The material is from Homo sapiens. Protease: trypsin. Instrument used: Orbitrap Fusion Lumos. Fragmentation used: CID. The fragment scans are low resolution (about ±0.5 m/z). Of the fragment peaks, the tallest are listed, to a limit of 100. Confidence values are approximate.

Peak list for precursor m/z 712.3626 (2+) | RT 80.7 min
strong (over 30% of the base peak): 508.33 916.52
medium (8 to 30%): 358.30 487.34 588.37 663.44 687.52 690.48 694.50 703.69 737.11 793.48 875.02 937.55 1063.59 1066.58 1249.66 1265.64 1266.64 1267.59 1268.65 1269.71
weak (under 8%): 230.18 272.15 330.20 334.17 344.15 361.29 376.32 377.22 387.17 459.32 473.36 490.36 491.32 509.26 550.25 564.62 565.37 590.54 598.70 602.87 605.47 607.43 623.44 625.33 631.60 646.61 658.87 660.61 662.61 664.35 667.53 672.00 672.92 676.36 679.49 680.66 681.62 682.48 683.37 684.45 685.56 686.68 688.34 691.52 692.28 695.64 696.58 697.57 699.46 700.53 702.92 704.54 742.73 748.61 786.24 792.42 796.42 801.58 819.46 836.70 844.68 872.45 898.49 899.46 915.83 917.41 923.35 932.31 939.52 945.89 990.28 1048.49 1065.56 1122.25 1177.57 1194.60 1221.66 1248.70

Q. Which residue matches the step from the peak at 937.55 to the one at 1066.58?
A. The gap equals 129.03 and corresponds to glutamate (E), which has a residue mass of 129.04.

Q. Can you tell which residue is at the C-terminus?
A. Arginine [R].

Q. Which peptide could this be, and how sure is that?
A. {"[+229.1629]-QETVNDFWR": 0.99}

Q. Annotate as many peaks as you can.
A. 916.52 b6, 508.33 y3, 703.69 p-H2O 2+, 1063.59 b7, 1066.58 y8, 937.55 y7, 487.34 b2, 687.52 b4, 1249.66 b8, 358.30 b1, 588.37 b3, 801.58 b5, 490.36 y3-H2O, 509.26 y3 M+1, 459.32 a2, 1048.49 y8-H2O, 899.46 b6-NH3, 917.41 b6 M+1, 361.29 y2, 688.34 b4 M+1, 1221.66 a8, 819.46 y6-NH3, 623.44 y4, 330.20 a1, 898.49 b6-H2O

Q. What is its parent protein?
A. Receptor-type tyrosine-protein phosphatase epsilon (PTPRE, P23469), residues 212 to 220.

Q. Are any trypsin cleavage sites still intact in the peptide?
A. It has none.